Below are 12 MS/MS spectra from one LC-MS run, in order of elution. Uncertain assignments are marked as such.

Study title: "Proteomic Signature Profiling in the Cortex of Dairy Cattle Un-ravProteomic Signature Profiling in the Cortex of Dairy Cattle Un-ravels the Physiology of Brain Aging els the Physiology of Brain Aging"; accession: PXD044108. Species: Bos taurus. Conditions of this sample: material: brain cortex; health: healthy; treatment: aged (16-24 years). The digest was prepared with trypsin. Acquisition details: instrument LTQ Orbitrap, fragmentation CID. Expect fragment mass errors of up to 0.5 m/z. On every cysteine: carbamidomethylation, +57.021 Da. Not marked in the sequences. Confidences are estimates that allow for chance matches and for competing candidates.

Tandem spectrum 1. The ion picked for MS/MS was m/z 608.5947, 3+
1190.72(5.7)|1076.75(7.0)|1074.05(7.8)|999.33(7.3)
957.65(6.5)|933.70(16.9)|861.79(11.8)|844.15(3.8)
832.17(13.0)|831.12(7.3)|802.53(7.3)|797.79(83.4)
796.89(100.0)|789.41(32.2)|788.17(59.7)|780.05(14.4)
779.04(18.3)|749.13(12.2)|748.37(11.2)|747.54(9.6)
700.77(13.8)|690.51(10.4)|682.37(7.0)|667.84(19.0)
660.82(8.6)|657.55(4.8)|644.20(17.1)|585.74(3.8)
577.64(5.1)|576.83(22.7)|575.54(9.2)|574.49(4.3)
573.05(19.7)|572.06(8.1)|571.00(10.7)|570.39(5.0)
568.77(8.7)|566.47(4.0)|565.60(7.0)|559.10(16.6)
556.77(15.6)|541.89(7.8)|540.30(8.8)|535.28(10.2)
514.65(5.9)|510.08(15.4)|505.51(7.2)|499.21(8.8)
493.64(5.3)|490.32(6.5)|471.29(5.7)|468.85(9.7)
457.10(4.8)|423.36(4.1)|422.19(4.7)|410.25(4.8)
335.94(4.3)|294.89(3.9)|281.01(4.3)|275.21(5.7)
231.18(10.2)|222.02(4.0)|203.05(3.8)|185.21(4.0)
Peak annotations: y3 +GAK 275.21, y5 +DD 505.51, y7 +NA 690.51, y8 +G 747.54, y10 +GE 933.70, y12²⁺ +TD 575.54, y14²⁺ +GK 667.84, y16²⁺ +EE 796.89, y17²⁺ +E 861.79, b2 +TE 231.18, b10 1076.75, y16-H2O²⁺ 788.17, b4-H2O 471.29
Putative peptide: TEEEGKTDGEGNADDGAK with an M+1 precursor (0.99)
Elemental formula: C70H111N21O36
Intensity explained: 34%
Observed mass: 1822.762 Da (M+1 peak)

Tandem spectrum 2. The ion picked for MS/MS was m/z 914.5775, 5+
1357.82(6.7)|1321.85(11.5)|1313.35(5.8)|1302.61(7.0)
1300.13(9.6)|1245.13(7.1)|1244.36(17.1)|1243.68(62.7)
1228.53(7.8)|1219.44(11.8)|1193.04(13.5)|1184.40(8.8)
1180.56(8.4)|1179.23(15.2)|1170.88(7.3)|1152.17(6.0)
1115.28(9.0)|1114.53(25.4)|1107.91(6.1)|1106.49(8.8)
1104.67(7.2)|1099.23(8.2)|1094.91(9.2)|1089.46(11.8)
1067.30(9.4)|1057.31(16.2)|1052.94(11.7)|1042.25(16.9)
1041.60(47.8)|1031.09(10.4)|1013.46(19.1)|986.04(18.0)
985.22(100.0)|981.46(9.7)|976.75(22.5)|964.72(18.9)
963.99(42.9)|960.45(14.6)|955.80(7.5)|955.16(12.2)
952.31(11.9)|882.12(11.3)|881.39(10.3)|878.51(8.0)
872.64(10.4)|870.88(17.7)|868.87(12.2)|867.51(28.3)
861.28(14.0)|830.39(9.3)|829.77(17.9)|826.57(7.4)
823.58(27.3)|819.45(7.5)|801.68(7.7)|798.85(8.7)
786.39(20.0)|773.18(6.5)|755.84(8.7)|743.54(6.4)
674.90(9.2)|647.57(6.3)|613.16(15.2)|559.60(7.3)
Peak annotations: y12²⁺ 755.84, y14²⁺ +DD 870.88, y16²⁺ +NN[Deamidated] 985.22, y19²⁺ +EEI 1170.88, y20²⁺ +D 1228.53, y20³⁺ 819.45, y21²⁺ +W 1321.85, b17²⁺ 963.99, b18²⁺ +W 1057.31, b19²⁺ +D 1114.53, b19³⁺ 743.54, b20²⁺ +E 1179.23, b21²⁺ +E 1243.68, b22²⁺ +I 1300.13, b11-NH3 1180.56, a10 or y17²⁺ 1041.60
Putative peptide: SSQVDLSHSKQDEEQEVWDEEINN[Deamidated]DDDDDCKDDEDEVR with an M+1 precursor (0.45); alternatively SSQVDLSHSKQDEEQEVWDEEIN[Deamidated]NDDDDDCKDDEDEVR with an M+1 precursor (0.35); alternatively SSQVDLSHSKQDEEQEVWDEEINNDDDDDCKDDEDEVR with an M+2 precursor (0.05)
Observed mass: 4567.851 Da (M+1 peak)

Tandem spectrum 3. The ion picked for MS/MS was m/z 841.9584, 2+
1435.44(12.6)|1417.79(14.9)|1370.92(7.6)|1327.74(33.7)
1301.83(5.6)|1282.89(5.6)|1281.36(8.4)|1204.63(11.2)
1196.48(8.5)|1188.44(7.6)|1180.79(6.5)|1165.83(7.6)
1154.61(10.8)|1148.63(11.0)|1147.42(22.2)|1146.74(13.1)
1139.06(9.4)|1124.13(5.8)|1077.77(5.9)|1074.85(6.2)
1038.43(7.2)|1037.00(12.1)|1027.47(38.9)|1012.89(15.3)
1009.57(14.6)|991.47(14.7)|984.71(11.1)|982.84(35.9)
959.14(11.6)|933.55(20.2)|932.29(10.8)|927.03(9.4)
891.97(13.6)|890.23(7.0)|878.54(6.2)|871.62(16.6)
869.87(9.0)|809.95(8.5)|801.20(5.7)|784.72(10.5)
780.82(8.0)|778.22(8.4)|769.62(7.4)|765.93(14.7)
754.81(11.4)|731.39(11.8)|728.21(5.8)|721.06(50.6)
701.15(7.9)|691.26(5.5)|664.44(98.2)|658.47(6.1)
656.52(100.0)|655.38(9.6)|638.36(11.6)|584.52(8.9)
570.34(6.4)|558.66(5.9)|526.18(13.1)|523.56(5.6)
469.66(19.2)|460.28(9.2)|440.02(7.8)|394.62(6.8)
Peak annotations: y6 656.52, y7 +Q 784.72, y8 +S 871.62, y9 +L 984.71, y12 +PMD 1327.74, y12²⁺ 664.44, y13²⁺ +I 721.06, b5 584.52, b9 1027.47, y6-H2O 638.36, b9-H2O 1009.57, b11-NH3 1204.63, b13-H2O 1417.79
Putative peptide: IEIPMDLSQPPTITK (0.99)
Elemental formula: C75H127N17O24S
Intensity explained: 45%
Observed mass: 1681.902 Da
Specificity: one end was not made by the enzyme

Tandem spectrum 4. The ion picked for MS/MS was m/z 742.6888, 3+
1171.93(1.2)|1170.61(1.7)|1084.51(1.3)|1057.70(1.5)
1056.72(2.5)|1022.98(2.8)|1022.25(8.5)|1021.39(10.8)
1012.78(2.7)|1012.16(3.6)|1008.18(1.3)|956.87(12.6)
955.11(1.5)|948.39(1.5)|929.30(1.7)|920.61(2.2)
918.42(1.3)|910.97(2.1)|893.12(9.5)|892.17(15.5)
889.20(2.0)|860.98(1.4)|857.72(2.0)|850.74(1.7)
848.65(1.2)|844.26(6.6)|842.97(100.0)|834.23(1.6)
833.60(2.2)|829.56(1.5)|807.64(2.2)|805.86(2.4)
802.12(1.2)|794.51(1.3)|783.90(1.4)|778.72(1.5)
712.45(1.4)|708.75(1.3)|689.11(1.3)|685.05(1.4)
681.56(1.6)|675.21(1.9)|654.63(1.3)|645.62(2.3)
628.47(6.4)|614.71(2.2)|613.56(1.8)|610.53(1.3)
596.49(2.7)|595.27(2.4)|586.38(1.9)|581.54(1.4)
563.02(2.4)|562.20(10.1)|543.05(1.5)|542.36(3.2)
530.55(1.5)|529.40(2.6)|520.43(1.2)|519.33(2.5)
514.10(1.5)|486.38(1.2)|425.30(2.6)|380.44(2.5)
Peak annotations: y8 920.61, y15³⁺ 562.20, y16²⁺ +V 892.17, y17²⁺ +E 956.87, y18²⁺ +E 1021.39, y19²⁺ +A 1056.72, y18-H2O²⁺ 1012.16, b4-H2O 425.30, b10-H2O²⁺ 519.33
Putative peptide: LAEEVPMDVASYLYTGDSHK with an M+1 precursor (0.99)
Elemental formula: C98H149N23O34S
Intensity explained: 22%
Observed mass: 2225.045 Da (M+1 peak)

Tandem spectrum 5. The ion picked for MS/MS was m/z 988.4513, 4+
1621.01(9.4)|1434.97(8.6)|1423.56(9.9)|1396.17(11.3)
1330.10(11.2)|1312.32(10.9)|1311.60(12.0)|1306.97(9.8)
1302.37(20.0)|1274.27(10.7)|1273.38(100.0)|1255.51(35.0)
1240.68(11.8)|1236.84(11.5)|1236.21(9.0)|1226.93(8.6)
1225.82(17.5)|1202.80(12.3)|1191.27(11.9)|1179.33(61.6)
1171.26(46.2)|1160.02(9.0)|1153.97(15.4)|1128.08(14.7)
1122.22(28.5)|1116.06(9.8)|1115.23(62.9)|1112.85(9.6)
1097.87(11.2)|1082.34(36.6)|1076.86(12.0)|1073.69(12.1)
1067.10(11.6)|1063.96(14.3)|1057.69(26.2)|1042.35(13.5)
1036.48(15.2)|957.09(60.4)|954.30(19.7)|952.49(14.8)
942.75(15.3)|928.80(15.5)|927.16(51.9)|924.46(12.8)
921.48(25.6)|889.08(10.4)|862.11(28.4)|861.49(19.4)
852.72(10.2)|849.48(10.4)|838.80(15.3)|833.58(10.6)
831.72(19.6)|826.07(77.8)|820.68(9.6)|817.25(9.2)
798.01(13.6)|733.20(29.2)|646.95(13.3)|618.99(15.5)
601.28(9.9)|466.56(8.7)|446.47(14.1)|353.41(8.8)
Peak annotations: y10 1236.21, y16²⁺ 927.16, y18²⁺ +FN 1057.69, y22²⁺ 1273.38, y24³⁺ +LL 924.46, y25²⁺ +P 1434.97, y25³⁺ 957.09, y27³⁺ +QQ 1042.35, y30³⁺ +MQQ 1171.26, b8 954.30, b9 +Q 1082.34, b10 +P 1179.33, y6 or b7 826.07, y15²⁺ or b15²⁺ 861.49, y19²⁺ or b19²⁺ 1115.23
Putative peptide: GSMYMQQQQPLLSTQDFNMAADIDPQNADVYHHR with an M+1 precursor (0.40); alternatively GSMYMQQQQPLLSTQDFN[Deamidated]MAADIDPQNADVYHHR (0.15); alternatively GSMYMQQQQPLLSTQDFNMAADIDPQN[Deamidated]ADVYHHR (0.10); alternatively GSMYMQQQQPLLSTQ[Deamidated]DFNMAADIDPQNADVYHHR (0.10)
Observed mass: 3949.776 Da (M+1 peak)

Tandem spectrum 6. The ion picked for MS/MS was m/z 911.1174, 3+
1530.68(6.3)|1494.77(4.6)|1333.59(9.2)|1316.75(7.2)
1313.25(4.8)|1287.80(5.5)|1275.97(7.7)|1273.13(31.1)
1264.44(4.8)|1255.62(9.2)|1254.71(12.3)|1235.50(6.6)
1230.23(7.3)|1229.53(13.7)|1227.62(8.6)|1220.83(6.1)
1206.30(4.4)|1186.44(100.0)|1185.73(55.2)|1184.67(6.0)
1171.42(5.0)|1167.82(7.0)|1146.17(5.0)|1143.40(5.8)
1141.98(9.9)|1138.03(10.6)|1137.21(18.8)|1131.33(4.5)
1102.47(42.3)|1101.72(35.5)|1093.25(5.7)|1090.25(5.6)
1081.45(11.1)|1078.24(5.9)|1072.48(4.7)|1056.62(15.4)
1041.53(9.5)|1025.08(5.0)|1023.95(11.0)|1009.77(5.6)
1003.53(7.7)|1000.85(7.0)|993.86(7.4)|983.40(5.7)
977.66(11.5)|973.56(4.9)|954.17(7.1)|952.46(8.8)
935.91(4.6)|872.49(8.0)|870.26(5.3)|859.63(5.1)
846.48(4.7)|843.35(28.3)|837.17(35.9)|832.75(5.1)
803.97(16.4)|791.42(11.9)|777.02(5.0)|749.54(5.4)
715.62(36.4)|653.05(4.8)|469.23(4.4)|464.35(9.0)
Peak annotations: nothing assigned
Putative peptide: unidentified
Observed mass: 2730.330 Da

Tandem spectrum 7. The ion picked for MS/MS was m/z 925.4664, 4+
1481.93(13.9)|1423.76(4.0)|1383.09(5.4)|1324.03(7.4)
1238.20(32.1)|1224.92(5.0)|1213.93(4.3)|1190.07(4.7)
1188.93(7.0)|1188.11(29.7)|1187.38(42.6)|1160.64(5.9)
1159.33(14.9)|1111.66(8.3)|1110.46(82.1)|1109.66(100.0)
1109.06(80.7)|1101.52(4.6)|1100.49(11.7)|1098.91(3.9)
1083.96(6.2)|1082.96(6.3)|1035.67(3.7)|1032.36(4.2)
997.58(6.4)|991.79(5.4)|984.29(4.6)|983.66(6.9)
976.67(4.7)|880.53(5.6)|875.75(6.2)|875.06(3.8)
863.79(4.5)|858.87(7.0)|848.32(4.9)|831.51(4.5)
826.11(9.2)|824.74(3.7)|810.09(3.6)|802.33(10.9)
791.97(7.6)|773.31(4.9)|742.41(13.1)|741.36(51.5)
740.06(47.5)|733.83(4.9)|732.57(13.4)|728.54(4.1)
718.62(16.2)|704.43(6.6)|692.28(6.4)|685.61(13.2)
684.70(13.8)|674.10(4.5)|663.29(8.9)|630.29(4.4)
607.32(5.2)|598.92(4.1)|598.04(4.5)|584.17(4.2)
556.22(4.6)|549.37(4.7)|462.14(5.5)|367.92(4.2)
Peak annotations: y4 462.14, y14²⁺ 802.33, y19²⁺ 1109.06, y19³⁺ 740.06, y21²⁺ +GV 1187.38, b10²⁺ 556.22, b12²⁺ +LT 663.29, b14 +GV 1481.93, b14²⁺ 741.36, b14-H2O²⁺ 732.57, y19-H2O²⁺ or y19-NH3²⁺ 1100.49
Putative peptide: AIHIALDCCGLTGVPEQFLTDTCPPKN[Deamidated]LIDSLK with an M+1 precursor (0.65)
Observed mass: 3697.836 Da (M+1 peak)

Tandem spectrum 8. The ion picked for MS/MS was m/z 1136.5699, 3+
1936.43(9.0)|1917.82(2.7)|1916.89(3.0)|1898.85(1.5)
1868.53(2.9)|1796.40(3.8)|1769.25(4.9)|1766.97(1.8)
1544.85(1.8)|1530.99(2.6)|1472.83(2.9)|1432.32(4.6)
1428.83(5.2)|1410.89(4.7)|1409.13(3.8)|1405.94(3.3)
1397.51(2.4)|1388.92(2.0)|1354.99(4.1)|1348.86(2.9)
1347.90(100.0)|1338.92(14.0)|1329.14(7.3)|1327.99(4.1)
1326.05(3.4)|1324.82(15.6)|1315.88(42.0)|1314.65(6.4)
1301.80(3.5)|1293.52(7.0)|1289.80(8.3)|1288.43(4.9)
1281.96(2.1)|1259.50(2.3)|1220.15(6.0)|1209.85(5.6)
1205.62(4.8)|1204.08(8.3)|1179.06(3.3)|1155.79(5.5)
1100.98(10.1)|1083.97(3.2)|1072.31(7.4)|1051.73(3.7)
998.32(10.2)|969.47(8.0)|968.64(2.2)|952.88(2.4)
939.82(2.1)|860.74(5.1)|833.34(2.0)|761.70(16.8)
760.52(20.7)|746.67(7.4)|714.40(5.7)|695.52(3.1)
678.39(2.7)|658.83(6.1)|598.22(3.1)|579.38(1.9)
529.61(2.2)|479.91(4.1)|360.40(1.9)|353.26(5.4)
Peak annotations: y3 +NAR 360.40, y7 760.52, y12 1289.80, y16²⁺ 860.74, y22²⁺ 1155.79, y23²⁺ +E 1220.15, y26²⁺ +PGT 1347.90, y27²⁺ +V 1397.51, b7 714.40, b10 +PGT 969.47, b26²⁺ 1324.82, y26-H2O²⁺ 1338.92, b26-H2O²⁺ 1315.88
Putative peptide: ATLTDLVPGTEYGIGISAIMN[Deamidated]SQQSVPATMNAR (0.55); alternatively ATLTDLVPGTEYGIGISAIMNSQQ[Deamidated]SVPATMNAR (0.05); alternatively ATLTDLVPGTEYGIGISAIMNSQ[Deamidated]QSVPATMNAR (0.05)
Observed mass: 3406.688 Da

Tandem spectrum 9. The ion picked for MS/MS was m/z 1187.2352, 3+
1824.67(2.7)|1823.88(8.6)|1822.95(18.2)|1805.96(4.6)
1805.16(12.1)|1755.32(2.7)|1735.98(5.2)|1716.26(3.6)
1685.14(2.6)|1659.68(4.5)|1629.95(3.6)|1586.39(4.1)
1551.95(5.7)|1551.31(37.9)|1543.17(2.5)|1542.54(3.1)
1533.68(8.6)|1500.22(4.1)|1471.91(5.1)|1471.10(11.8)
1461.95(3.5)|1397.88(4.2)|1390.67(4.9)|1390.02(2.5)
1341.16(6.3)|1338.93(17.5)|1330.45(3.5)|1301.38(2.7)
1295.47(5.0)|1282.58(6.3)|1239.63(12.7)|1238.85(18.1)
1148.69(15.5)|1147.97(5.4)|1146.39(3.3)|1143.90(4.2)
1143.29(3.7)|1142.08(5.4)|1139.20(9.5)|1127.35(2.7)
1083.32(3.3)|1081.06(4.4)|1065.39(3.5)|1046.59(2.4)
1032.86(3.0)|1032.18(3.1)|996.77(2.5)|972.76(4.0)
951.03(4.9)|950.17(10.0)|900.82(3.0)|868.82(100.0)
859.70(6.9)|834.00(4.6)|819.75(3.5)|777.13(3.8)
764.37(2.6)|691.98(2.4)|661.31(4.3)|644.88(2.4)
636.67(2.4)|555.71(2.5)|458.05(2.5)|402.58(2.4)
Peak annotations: y15²⁺ 868.82, y16²⁺ +Y 950.17, y17²⁺ +Y 1032.18, y19²⁺ +DV 1139.20, y21²⁺ +IS 1238.85, y23²⁺ +SL 1338.93, y24²⁺ +T 1390.02, y25²⁺ +Y 1471.10, y26²⁺ +C 1551.31, y30³⁺ 1148.69, b5 458.05, b12 1282.58, b15 +DVY 1659.68, b16 +Y 1822.95, b16 13C 1823.88
Putative peptide: DGEGVCYTSLISDVYYPPREDATYFTGILQ[Deamidated]K with an M+1 precursor (0.55); alternatively DGEGVCYTSLISDVYYPPREDATYFTGILQK with an M+2 precursor (0.35)
Observed mass: 3558.684 Da (M+1 peak)

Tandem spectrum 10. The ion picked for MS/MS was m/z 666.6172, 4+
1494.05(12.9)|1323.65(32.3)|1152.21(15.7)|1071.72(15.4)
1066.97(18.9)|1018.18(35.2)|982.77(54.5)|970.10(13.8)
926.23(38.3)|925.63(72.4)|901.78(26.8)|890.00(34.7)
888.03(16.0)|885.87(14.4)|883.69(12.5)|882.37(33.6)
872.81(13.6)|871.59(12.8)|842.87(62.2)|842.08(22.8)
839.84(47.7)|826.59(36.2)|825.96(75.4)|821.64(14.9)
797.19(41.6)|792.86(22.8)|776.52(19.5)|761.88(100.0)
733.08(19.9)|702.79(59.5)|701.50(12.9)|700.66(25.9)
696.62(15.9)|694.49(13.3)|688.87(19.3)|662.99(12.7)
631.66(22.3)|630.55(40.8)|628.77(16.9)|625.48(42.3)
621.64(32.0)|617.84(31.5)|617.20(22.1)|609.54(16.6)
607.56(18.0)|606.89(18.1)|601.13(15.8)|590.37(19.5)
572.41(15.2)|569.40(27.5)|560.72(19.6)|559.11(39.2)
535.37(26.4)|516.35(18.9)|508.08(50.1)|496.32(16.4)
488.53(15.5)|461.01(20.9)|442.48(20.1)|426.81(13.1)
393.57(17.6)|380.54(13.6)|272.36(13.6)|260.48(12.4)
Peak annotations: nothing assigned
Putative peptide: unidentified
Observed mass: 2662.440 Da

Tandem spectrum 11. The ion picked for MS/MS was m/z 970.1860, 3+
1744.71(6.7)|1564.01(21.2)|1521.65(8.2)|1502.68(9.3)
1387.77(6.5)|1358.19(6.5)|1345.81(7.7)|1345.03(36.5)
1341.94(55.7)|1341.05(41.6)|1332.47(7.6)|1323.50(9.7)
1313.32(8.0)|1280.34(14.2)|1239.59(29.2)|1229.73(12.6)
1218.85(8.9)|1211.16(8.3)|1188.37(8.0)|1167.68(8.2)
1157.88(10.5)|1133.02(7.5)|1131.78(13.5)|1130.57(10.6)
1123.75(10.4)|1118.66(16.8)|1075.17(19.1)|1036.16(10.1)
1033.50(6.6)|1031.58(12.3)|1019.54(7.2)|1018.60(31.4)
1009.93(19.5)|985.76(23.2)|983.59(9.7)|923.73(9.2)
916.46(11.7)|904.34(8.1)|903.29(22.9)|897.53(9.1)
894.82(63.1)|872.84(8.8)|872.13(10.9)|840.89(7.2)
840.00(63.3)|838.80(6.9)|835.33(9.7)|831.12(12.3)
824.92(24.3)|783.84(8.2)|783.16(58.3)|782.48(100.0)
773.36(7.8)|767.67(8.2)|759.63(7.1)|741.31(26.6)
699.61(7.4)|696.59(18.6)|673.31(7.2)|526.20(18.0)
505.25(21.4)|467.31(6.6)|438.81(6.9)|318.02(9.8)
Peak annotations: y6 696.59, y7 +A 767.67, y9 +VG 923.73, y15 1564.01, y15²⁺ 782.48, y16²⁺ +D 840.00, y19²⁺ +EEV 1018.60, y20²⁺ +L 1075.17, y21²⁺ +L 1131.78, y26²⁺ 1341.05, y26³⁺ 894.82, b8 759.63, b9 +L 872.84, b11 +EE 1130.57, b12 +V 1229.73, b13 +D 1345.03, y16-H2O²⁺ 831.12, y26-H2O²⁺ 1332.47, b10-H2O 983.59, y24²⁺ or b25-H2O²⁺ 1239.59
Putative peptide: IIGFGSALLEEVDPNPANFVGAGIIHTR with an M+1 precursor (0.85)
Elemental formula: C132H207N35O39
Intensity explained: 47%
Observed mass: 2907.536 Da (M+1 peak)

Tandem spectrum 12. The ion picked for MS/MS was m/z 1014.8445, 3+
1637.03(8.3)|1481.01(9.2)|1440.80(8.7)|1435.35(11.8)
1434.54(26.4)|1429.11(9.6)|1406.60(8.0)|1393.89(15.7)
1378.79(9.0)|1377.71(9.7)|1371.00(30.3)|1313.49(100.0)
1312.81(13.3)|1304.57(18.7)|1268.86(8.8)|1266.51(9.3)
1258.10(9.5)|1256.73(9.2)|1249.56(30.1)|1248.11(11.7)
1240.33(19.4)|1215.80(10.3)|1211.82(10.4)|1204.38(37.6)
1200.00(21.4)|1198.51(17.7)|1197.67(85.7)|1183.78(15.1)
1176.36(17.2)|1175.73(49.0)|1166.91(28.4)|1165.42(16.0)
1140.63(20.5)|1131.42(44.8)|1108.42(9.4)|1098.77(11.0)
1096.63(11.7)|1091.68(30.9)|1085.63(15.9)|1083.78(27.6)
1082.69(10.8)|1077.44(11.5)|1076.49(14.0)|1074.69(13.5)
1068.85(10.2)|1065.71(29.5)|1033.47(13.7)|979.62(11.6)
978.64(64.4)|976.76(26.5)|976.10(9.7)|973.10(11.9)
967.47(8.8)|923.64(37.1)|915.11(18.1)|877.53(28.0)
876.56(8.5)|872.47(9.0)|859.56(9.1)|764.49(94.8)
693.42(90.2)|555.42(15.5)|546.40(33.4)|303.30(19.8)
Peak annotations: y2 +QR 303.30, y4 +QD 546.40, y5 +F 693.42, y6 +A 764.49, y7 +L 877.53, y8 +T 978.64, y9 +I 1091.68, y16²⁺ 923.64, y17²⁺ +V 973.10, y21²⁺ 1215.80, b11 1197.67, b15 1637.03, b16²⁺ +D 876.56, b18²⁺ +SL 976.76, b19²⁺ +I 1033.47, b20²⁺ +T 1083.78, b22²⁺ +LA 1175.73, b23²⁺ +F 1249.56, b24²⁺ +Q 1313.49, b25²⁺ +D 1371.00, y7-H2O 859.56, b21-H2O²⁺ 1131.42, b23-H2O²⁺ 1240.33, y9-NH3 or b20-H2O²⁺ 1074.69, y8 13C 979.62, b11 13C 1198.51
Putative peptide: PADEISVDRDVPWGVDSLITLAFQDQR (0.99)
Elemental formula: C134H208N36O45
Intensity explained: 63%
Observed mass: 3041.512 Da